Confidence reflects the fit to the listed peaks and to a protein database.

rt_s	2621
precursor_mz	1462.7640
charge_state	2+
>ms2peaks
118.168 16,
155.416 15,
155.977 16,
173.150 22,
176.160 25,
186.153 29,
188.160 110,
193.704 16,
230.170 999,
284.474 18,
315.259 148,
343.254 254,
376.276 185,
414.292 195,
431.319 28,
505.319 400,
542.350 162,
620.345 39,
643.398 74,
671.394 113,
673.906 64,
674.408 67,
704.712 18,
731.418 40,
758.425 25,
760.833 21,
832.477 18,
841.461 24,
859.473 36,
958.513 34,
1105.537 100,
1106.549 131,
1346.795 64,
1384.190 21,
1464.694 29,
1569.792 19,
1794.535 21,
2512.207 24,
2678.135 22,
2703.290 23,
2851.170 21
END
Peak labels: cleaved tag = 230.17, y(2) = 505.32, b(1) = 343.25, b(2) = 414.29, y(1) = 376.28, b(3) = 542.35, a(1) = 315.26, b(4) = 671.39, a(4) = 643.40, y(7) = 1346.80, y(3) = 620.35, b(6) = 859.47, b(5) = 758.43, b(6)-H2O = 841.46
Likeliest peptide: [+229.1629]-LAQESTM[+15.9949]DVENDK[+229.1629]QQLDEK[+229.1629] (0.99)
Molecular formula: C114[13C]12H209N28[15N]3O45S
Mass error: +2.8 ppm
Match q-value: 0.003
Source protein: Myosin-1 (Myh1, Q5SX40)
Taxon: Mus musculus
Observed mass: 2923.513 Da
Order not fixed by the main ion series: M7-D12, K13-L16

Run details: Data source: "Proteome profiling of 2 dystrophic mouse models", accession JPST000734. The material is from Mus musculus. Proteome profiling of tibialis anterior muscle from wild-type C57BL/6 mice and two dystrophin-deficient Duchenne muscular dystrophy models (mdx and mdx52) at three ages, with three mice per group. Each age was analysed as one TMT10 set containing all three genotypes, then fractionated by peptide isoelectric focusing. Conditions of this sample: strain: C57BL/6 background; material: tibialis anterior muscle; health: mixed: healthy and Duchenne muscular dystrophy models; multiplexed genotypes: wild type, mdx, mdx52 (3 mice each); fraction: IEF fraction 10. Proteolysis was carried out with trypsin. Fragmentation was carried out by HCD, with Q Exactive as the instrument.